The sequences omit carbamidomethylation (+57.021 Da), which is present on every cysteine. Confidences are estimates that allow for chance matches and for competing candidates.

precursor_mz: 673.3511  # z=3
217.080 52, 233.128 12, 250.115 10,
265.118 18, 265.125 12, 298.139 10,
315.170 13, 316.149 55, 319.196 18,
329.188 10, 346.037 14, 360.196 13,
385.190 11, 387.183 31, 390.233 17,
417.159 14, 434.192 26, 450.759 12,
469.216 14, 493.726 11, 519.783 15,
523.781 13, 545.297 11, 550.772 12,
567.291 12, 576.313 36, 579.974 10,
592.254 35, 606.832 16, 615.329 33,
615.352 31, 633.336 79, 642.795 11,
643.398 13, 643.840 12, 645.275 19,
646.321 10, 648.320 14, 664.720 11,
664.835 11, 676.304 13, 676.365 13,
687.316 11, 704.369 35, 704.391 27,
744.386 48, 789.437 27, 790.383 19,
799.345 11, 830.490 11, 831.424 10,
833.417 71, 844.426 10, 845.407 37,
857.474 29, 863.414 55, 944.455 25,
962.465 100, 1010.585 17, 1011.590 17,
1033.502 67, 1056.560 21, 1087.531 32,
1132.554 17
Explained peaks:
y4-NH3: 417.159
y4: 434.192
b10-H2O^2: 519.783
y6: 592.254
b12^2: 606.832
b6: 615.352
b7: 744.386
y17^2: 845.407
b8: 857.474
y9: 863.414
y10-H2O: 944.455
y10: 962.465
b10: 1056.560
Matches: {"KVTTNAEIAQVGTISAN[Deamidated]GDK": "tentative, 60%"}

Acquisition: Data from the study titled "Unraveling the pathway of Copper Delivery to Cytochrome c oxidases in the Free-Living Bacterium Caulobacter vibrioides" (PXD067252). The sample derives from Caulobacter vibrioides NA1000. Enzyme used for proteolysis: trypsin. Measurements were performed with timsTOF Pro as the instrument.